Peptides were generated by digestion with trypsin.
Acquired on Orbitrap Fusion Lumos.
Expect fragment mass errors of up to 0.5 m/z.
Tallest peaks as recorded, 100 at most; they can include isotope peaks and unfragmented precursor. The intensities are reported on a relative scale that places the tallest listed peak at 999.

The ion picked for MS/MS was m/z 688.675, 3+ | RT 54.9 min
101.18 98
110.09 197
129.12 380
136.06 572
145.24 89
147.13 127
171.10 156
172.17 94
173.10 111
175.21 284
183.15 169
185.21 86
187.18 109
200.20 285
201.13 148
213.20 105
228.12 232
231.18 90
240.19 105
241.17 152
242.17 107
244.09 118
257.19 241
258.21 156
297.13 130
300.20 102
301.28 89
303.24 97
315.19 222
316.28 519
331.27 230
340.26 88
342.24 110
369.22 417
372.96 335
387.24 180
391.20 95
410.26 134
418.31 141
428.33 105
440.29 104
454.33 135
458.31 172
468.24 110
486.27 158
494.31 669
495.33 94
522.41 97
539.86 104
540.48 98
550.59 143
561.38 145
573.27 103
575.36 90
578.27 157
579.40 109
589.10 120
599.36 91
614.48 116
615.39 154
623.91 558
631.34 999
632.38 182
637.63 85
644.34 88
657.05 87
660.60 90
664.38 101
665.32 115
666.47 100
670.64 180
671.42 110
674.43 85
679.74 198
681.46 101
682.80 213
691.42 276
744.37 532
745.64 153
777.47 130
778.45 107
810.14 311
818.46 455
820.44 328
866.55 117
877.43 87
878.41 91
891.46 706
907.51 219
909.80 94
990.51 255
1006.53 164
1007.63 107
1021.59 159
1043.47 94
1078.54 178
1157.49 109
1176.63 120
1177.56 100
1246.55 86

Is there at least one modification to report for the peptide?
No, none.

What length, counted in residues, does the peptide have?
Length: 19 residues.

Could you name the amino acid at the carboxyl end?
The residue is arginine (R).

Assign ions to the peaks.
175.21 y1 +R, 331.27 y3 +GV, 494.31 y4 +Y, 631.34 y5 +H, 316.28 y5++, 744.37 y6 +I, 372.96 y6++, 907.51 y7 +Y, 1021.59 y8 +N, 1078.54 y9 +G, 539.86 y9++, 575.36 y10++ +A, 623.91 y11++ +P, 681.46 y12++ +D, 810.14 y14++ +KE, 866.55 y15++ +L, 818.46 b8, 458.31 b9++ +P, 1043.47 b11 +AG, 522.41 b11++, 1157.49 b12 +N, 257.19 y2-NH3, 228.12 b3-H2O, 315.19 b4-H2O, 110.09 imm H, 136.06 imm Y, 495.33 y4 M+1, 632.38 y5 M+1

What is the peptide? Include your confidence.
GSTSLKEDPAGNYIHYGVR
Probability: 99%